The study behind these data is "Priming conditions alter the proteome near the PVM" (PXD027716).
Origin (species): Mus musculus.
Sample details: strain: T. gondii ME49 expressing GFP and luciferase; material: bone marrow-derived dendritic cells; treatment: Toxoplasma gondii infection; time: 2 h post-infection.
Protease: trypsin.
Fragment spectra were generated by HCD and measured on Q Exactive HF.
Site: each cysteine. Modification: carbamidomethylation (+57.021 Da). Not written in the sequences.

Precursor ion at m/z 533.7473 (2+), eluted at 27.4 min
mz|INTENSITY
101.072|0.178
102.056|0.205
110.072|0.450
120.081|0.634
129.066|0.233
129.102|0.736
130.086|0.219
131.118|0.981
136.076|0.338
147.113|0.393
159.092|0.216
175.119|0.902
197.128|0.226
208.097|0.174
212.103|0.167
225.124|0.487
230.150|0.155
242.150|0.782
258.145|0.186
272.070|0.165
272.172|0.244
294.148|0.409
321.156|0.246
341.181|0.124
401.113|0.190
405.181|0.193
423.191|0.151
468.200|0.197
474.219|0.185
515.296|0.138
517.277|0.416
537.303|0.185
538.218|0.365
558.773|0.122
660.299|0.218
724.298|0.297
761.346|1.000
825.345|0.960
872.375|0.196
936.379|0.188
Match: LQTWDEM[Oxidation]K
Match probability: 0.99
Alternative assignments: none found
Bonds covered: 6 of 7
Protein match: Antiviral innate immune response receptor RIG-I (Rigi, Q6Q899)
Observed mass: 1065.480 Da
Peak labels: 101.072: imm(Q); 102.056: imm(E); 129.102: y1-H2O+; 130.086: y1-NH3+; 147.113: y1+; 159.092: imm(W); 225.124: b2-NH3+; 230.150: y2-CH4SO+; 242.150: b2+; 294.148: y2+; 405.181: y3-H2O+; 423.191: y3+; 468.200: y7-H2O++; 474.219: y4-CH4SO+; 538.218: y4+; 660.299: y5-CH4SO+; 724.298: y5+; 761.346: y6-CH4SO+; 825.345: y6+; 936.379: y7-NH3+